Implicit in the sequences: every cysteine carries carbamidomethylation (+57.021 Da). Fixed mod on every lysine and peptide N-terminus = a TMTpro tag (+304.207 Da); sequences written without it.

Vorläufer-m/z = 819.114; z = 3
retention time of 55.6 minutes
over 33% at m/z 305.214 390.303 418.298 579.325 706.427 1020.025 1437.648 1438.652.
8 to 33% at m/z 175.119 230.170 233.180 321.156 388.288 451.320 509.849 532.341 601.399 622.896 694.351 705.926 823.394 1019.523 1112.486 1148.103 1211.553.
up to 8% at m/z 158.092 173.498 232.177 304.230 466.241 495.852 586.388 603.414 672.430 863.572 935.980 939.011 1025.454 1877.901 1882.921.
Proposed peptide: LPAKPEVSSDEDIQYR
Match confidence: 99%
Mods: only the fixed ones
Theoretical neutral mass: 2454.3251 Da
Bond coverage: 11 of 15
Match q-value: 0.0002
Organism: Rattus norvegicus
Precursor neutral mass: 2454.320 Da
Order taken from the database: P2-A3, P5-E6, S9-D10, Q14-Y15
Annotation:
- b1, 418.30
- y4, 579.33
- y15^2+ M+1, 1020.03
- intact tag, 305.21
- a1, 390.30
- y12 M+1, 1438.65
- y12, 1437.65
- b4^2+, 509.85
- y15^2+, 1019.52
- y6, 823.39
- y1, 175.12
- PAK internal, 601.40
- y9, 1112.49
- b6^2+, 622.90
- y5, 694.35
- y10, 1211.55
- y2-17, 321.16
- b3, 586.39
- b12^2+, 939.01
- y3, 466.24
- y1-17, 158.09
- b7^2+, 672.43
- y8, 1025.45

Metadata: Biological source: Rattus norvegicus. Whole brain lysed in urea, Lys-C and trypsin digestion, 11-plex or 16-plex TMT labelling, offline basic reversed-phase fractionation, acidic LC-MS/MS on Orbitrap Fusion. Sample conditions: material: whole brain. Digestion was done with trypsin. These are HCD spectra acquired on Orbitrap Fusion.